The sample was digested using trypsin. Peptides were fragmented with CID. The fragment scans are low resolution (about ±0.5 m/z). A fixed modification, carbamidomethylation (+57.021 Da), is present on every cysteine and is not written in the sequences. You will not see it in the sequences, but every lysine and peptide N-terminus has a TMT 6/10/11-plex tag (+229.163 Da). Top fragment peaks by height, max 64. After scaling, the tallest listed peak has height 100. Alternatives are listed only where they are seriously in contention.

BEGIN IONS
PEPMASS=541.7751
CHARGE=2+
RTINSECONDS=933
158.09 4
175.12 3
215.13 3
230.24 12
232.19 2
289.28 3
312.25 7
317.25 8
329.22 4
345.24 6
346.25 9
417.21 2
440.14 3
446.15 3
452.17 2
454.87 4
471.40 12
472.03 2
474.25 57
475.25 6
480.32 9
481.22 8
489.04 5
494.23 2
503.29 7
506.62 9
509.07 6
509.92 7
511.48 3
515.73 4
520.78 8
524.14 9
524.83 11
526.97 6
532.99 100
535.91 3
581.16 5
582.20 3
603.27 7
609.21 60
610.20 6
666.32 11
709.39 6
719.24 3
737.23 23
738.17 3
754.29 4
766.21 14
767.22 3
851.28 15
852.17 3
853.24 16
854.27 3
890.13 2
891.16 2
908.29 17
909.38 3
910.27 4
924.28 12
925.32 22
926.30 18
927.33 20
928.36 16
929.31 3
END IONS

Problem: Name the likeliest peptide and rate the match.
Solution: SYEGANGR [secure]

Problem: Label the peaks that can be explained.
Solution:
532.99,precursor-H2O 2+
609.21,b3
474.25,y5
737.23,b5
908.29,b7
851.28,b6
766.21,y7
666.32,b4
346.25,y3
480.32,b2
317.25,b1
603.27,y6
610.20,b3 isotope
475.25,y5 isotope
581.16,a3
158.09,y1-NH3
767.22,y7 isotope
175.12,y1
289.28,a1
719.24,b5-H2O
738.17,b5 isotope
909.38,b7 isotope
215.13,y2-NH3
852.17,b6 isotope
452.17,a2
232.19,y2
417.21,y4

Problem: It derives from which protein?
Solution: Secretogranin-1 (Chgb, P16014), residues 408 to 415.

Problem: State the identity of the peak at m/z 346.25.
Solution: You are looking at y3 at m/z 346.25, which corresponds to the last 3 residues (NGR), charge 1+.

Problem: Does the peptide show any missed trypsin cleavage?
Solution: Zero missed sites.